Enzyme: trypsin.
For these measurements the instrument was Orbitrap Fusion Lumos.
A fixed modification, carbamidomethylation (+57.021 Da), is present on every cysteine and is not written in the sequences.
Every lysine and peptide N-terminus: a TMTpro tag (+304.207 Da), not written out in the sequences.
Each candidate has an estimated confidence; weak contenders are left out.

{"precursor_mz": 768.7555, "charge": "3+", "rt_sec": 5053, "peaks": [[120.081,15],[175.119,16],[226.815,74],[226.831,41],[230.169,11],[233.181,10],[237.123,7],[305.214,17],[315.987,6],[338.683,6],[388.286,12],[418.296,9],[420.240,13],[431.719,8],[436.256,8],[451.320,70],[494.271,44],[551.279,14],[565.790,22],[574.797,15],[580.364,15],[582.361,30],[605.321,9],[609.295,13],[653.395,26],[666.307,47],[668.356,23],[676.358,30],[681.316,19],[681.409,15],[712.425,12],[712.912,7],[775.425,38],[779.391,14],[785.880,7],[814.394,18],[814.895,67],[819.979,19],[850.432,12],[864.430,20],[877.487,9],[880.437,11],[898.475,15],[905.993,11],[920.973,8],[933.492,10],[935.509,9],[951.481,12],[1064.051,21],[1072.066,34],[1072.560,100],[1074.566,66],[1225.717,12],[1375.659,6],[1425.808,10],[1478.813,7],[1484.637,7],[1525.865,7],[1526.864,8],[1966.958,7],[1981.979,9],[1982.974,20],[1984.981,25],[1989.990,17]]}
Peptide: MDDLTAQALKDFTAR
Confidence: 0.99
Competing matches: none
Elemental formula: C88[13C]14H168N22[15N]4O31S | Share of listed intensity explained: 22% | Backbone bonds with an ion: 10 of 14 | Measured neutral mass: 2303.245 Da | Order not fixed by the main ion series: A8-K10, F12-A14
What each peak is:
b3: 666.307
y4: 494.271
y12++: 819.979
cleaved tag: 305.214
y1: 175.119
immonium F: 120.081
b4: 779.391
b2: 551.279
y5: 609.295
y8: 1225.717
b6: 951.481
b11++: 905.993
b5: 880.437
y13++: 877.487
b1: 436.256
y11 M+1: 1526.864
y10++: 712.912
y11: 1525.865